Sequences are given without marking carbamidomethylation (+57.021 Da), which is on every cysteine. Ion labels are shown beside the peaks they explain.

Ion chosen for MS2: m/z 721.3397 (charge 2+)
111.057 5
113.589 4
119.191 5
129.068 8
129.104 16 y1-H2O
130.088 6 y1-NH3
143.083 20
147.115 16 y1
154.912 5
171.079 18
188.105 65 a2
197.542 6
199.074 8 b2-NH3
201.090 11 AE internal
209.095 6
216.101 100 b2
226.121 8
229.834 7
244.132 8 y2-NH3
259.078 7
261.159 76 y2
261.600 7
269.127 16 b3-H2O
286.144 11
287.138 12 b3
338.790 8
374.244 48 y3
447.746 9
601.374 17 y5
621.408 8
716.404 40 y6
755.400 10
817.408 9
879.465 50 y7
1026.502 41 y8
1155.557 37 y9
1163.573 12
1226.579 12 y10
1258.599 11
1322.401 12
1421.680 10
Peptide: NTAEM[Oxidation]YDNILNK (firm)
Chemical formula: C60H96N16O23S
Precursor mass error: +6.5 ppm
Intensity explained: 74%
Protein: Serine/threonine-protein kinase Sgk1 (SGK1, O00141)
Neutral mass: 1440.665 Da

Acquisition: The sample analysed here came from Homo sapiens. enzyme=trypsin. For these spectra the fragmentation method was HCD.